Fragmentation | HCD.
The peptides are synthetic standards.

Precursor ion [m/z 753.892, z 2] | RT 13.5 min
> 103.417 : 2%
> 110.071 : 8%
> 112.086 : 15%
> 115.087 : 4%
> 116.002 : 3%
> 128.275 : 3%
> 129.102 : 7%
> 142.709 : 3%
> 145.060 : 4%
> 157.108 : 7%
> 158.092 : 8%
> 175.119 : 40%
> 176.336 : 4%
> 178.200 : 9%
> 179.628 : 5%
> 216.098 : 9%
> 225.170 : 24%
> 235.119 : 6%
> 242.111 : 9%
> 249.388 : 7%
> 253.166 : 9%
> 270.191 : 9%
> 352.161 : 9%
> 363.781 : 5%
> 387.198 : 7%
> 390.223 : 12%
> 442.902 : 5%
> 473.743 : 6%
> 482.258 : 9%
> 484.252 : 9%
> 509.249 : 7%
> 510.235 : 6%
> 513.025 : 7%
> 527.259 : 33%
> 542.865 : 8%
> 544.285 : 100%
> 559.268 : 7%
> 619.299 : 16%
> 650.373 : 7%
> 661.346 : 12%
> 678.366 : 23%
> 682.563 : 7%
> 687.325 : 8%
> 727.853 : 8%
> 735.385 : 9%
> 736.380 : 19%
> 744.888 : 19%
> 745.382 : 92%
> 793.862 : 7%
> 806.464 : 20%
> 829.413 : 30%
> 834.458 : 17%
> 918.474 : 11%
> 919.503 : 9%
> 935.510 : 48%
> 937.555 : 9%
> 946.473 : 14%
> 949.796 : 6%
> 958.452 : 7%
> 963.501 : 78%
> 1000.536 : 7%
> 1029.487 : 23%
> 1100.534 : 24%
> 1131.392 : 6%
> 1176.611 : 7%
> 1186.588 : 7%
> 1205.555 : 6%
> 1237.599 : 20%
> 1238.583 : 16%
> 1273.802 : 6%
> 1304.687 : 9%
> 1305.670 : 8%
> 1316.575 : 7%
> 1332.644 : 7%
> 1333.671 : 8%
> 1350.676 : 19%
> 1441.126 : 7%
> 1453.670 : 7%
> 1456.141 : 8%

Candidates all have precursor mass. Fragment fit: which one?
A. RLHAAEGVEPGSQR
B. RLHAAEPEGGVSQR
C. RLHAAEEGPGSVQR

RLHAAEGVEPGSQR, labeled A.

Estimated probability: 99%
What each peak is:
* 110.071 = imm. H
* 112.086 = imm. R-NH3
* 145.060 = int. GS
* 157.108 = y1-H2O
* 158.092 = y1-NH3
* 175.119 = y1
* 216.098 = int. SQ
* 242.111 = int. PGS
* 253.166 = b2-NH3
* 270.191 = b2
* 390.223 = b3-NH3
* 473.743 = b9-NH3²⁺
* 482.258 = b9²⁺
* 527.259 = y5-NH3
* 544.285 = y5
* 619.299 = y12²⁺
* 650.373 = a6
* 661.346 = b6-NH3
* 678.366 = b6
* 735.385 = b7
* 744.888 = precursor-H2O²⁺
* 745.382 = precursor-NH3²⁺
* 806.464 = a8
* 829.413 = y8
* 834.458 = b8
* 935.510 = a9
* 946.473 = b9-NH3
* 958.452 = y9
* 963.501 = b9
* 1029.487 = y10
* 1100.534 = y11
* 1186.588 = b12-H2O
* 1237.599 = y12
* 1332.644 = b13
* 1333.671 = y13-NH3
* 1350.676 = y13